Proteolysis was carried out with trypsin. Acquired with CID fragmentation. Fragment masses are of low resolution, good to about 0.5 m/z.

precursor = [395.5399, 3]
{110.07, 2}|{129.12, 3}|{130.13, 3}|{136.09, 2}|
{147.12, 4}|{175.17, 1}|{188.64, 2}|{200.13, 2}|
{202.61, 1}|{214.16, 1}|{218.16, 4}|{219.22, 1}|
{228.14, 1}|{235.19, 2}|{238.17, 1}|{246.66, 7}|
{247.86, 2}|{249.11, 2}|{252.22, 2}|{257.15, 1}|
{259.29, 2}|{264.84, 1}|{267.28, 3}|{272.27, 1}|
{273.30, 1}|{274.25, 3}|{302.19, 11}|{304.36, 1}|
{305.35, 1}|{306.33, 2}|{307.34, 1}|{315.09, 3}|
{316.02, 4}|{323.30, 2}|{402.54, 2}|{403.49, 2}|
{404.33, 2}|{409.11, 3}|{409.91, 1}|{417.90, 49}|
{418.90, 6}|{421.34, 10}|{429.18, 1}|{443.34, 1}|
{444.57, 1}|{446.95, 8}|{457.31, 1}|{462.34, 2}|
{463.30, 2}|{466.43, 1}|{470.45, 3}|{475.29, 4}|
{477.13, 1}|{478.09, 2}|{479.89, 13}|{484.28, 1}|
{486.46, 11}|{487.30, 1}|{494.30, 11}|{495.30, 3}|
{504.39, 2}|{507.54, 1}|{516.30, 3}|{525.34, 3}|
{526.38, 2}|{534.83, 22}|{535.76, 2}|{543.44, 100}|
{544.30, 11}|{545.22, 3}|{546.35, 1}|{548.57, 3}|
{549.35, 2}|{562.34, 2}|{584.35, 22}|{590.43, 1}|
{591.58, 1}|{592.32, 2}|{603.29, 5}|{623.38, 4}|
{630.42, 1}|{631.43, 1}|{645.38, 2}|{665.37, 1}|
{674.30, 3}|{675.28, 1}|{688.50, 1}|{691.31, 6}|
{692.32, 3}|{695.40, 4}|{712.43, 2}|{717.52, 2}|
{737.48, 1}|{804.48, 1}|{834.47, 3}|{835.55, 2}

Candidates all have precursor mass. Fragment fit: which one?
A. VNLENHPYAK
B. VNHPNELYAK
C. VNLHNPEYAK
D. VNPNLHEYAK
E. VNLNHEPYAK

The answer is B. Matched ions (b and y): 10 for A, 17 for B, 11 for C, 10 for D and 11 for E.

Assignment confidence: 0.99
Assignments: y9++ (543.44) | y7++ (417.90) | y8++ (486.46) | y4 (494.30) | b6 (691.31) | y1 (147.12) | y5 (623.38) | y2 (218.16) | b6-NH3 (674.30) | y7 (834.47) | y1-NH3 (130.13) | y1-H2O (129.12) | b6 13C (692.32) | y4 13C (495.30) | imm. Y (136.09) | y7 13C (835.55) | b6-NH3 13C (675.28)